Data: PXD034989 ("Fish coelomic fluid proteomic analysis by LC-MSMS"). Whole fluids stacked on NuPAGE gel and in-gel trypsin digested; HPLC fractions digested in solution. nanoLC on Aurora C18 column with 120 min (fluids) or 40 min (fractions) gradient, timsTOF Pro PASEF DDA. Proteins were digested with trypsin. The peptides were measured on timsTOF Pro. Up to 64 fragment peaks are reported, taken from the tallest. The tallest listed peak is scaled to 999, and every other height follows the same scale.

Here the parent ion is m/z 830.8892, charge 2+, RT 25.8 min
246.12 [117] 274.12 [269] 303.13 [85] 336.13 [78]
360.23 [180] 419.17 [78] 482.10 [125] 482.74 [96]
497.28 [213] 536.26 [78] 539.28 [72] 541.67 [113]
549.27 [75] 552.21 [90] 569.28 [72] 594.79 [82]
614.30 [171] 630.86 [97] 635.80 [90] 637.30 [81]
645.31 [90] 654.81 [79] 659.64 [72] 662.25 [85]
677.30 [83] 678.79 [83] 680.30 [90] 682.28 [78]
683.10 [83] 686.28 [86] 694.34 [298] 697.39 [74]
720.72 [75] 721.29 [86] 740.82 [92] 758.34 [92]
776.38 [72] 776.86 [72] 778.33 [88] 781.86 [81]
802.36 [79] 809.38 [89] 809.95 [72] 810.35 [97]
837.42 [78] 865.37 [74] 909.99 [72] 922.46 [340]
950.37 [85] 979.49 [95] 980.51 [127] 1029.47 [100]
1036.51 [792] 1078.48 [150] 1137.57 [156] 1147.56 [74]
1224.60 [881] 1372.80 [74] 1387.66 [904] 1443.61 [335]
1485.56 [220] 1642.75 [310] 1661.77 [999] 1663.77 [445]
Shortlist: {"SWYSTGGPEQAHNVK": 0.99}
Precursor mass error: -0.2 ppm; Bonds covered: 8 of 14; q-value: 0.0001; Precursor neutral mass: 1659.764 Da; Residues the ladder does not order: S1-W2, P8-A11, N13-K15
Marked peaks:
360.23	y3
497.28	y4
922.46	y8
979.49	y9
1036.51	y10
1137.57	y11
569.28	y11++
1224.60	y12
1387.66	y13
694.34	y13++
274.12	b2
682.28	b6
419.17	b3-H2O
721.29	b7-H2O
246.12	a2
677.30	internal-PEQAHN